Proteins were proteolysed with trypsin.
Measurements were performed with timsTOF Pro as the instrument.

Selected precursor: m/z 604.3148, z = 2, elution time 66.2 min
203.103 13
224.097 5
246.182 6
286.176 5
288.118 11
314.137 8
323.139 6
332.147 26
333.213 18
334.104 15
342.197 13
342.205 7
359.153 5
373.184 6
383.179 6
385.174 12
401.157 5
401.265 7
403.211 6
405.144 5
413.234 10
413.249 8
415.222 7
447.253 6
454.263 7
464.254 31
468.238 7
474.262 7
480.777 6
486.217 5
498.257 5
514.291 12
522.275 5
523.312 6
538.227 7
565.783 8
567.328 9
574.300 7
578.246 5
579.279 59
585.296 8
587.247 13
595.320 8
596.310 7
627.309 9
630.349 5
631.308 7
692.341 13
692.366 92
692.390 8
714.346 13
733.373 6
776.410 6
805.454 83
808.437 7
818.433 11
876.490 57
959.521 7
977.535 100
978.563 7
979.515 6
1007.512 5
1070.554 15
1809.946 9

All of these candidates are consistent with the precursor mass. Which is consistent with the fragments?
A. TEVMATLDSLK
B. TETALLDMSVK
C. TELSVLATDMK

Candidate B.

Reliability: 99%
Labelled peaks: y2 246.182; y3 333.213; y4 464.254; y5 579.279; y6 692.366; y7 805.454; y8 876.490; y9 977.535; b3 332.147; y9-H2O 959.521; b3-H2O 314.137; b4-H2O 385.174; b5-H2O 498.257; a2 203.103; precursor-H2O++ 595.320; internal TAL 286.176; internal LLD 342.205; internal ETAL 415.222